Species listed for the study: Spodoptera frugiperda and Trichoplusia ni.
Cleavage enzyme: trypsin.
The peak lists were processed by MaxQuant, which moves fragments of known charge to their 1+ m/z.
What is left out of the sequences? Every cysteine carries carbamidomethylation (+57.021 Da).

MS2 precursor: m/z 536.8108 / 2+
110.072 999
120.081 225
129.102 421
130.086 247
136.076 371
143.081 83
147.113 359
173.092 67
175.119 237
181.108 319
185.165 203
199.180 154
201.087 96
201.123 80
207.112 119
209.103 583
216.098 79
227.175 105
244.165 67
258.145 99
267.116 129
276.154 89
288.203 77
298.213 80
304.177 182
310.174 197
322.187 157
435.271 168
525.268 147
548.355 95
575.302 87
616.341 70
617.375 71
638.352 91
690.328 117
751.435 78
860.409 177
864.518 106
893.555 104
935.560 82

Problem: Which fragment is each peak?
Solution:
y1	147.113
y2	310.174
y4	525.268
y5	638.352
y6	751.435
y7	864.518
y8	935.560
b2	209.103
b3	322.187
b4	435.271
b5	548.355
y1-H2O	129.102
y1-NH3	130.086
b3-H2O	304.177
b6-H2O	617.375
a2	181.108
int IL-CO	199.180
int LS	201.123
int SQ	216.098
int IL	227.175
int AIL	298.213
imm H	110.072
imm Y	136.076

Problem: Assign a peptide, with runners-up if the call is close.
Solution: {"HAILLSQYK": "confident"}

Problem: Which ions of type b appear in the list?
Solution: b2, b3, b4 and b5.

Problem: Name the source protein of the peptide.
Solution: Protein-lysine N-methyltransferase SMYD4 (LOC118271784, A0A9R0D7W6, Spodoptera frugiperda), residues 537 to 545 (shared; other genes: 1).

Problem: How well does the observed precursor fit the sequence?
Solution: The computed m/z is 536.8111; the error is therefore -0.6 ppm.